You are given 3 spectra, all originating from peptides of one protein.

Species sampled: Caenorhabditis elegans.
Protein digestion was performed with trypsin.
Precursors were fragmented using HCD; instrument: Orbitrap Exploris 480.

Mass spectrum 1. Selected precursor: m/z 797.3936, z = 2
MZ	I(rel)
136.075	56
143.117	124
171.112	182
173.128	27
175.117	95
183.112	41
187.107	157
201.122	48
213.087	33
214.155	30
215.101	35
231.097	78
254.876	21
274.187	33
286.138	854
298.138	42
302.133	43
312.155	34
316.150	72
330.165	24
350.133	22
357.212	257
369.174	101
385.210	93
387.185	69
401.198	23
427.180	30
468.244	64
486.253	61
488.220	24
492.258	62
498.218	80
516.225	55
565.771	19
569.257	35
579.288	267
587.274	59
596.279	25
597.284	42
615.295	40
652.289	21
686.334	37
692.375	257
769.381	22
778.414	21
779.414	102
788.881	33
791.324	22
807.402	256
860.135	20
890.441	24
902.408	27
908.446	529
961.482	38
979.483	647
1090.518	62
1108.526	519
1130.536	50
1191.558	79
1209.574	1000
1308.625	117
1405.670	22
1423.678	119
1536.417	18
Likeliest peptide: VADVTEATDISSMVR (prob. 99%)
Annotated peaks:
y_1	175.117
y_2	274.187
y_4	492.258
y_5	579.288
y_6	692.375
y_7	807.402
y_8	908.446
y_9	979.483
y_10	1108.526
y_11	1209.574
y_13	1423.678
b_2	171.112
b_3	286.138
b_4	385.210
b_5	486.253
b_6	615.295
b_7	686.334
b_9	902.408
y_8-H2O	890.441
y_9-H2O	961.482
y_10-H2O	1090.518
y_11-H2O	1191.558
y_11-H2O^2+	596.279
y_13-H2O	1405.670
b_5-H2O	468.244
b_6-H2O	597.284
a_2	143.117
a_4	357.212
precursor-NH3^2+	788.881
int VT-CO	173.128
int VT-H2O	183.112
int DV-CO	187.107
int VT	201.122
int TE-H2O	213.087
int DV	215.101
int TE	231.097
int DVT-H2O	298.138
int TEA	302.133
int VTE-H2O	312.155
int DVT	316.150
int VTE	330.165
int ADVT	387.185

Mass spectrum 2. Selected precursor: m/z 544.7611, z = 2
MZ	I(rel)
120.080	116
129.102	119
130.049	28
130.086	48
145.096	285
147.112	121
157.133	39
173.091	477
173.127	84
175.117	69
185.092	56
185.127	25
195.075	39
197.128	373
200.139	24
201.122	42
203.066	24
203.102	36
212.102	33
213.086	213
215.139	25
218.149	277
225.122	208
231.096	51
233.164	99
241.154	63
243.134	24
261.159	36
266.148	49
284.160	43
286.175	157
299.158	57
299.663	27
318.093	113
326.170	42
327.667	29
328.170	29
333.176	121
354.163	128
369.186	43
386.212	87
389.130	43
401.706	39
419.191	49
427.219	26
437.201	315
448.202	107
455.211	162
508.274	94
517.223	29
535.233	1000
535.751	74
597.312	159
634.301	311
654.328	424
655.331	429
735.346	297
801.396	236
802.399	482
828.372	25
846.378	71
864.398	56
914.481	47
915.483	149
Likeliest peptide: [Gln->pyro-Glu]-QLETVSDDAK (prob. 99%)
Annotated peaks:
y_1	147.112
y_2	218.149
y_3	333.176
y_4	448.202
y_5	535.233
y_6	634.301
y_7	735.346
y_8	864.398
b_2	225.122
b_3	354.163
b_4	455.211
y_1-H2O	129.102
y_1-NH3	130.086
y_2-H2O	200.139
y_2-NH3	201.122
y_5-H2O	517.223
y_8-H2O	846.378
b_4-H2O	437.201
a_2	197.128
a_3	326.170
a_4	427.219
precursor-H2O^2+	535.751
int SD	203.066
int ET-CO	203.102
int ET-H2O	213.086
int LE-CO	215.139
int ET	231.096
int LE	243.134
int SDD	318.093
int SDDA	389.130

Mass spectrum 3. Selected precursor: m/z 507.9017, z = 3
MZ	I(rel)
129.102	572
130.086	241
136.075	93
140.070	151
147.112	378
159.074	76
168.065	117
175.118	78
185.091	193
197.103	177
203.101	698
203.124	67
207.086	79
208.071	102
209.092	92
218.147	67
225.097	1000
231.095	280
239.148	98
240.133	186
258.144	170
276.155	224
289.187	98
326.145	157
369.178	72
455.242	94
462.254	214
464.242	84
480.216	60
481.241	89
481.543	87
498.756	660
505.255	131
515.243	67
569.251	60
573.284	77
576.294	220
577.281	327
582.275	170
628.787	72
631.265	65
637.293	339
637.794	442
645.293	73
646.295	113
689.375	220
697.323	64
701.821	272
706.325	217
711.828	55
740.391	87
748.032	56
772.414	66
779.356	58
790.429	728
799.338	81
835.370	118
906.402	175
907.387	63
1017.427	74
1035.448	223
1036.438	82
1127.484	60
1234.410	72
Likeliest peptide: TEQKEAEEDSVEK (prob. 99%)
Annotated peaks:
y_1	147.112
y_2	276.155
y_4	462.254
y_5	577.281
y_6	706.325
y_7	835.370
y_8	906.402
y_9	1035.448
y_10^2+	582.275
y_11^2+	646.295
b_2	231.095
y_1-H2O	129.102
y_1-NH3	130.086
y_2-H2O	258.144
y_9-H2O	1017.427
y_11-H2O^2+	637.293
y_11-NH3^2+	637.794
y_12-H2O^2+	701.821
b_7-NH3	799.338
a_2	203.101
int EQKE	515.243

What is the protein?
Tetratricopeptide SHNi-TPR domain-containing protein (nasp-2, O17687).

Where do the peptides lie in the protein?
TEQKEAEEDSVEK (261-273), QLETVSDDAK (461-470), VADVTEATDISSMVR (522-536).

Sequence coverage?
Covered residues: 38/582 (7%).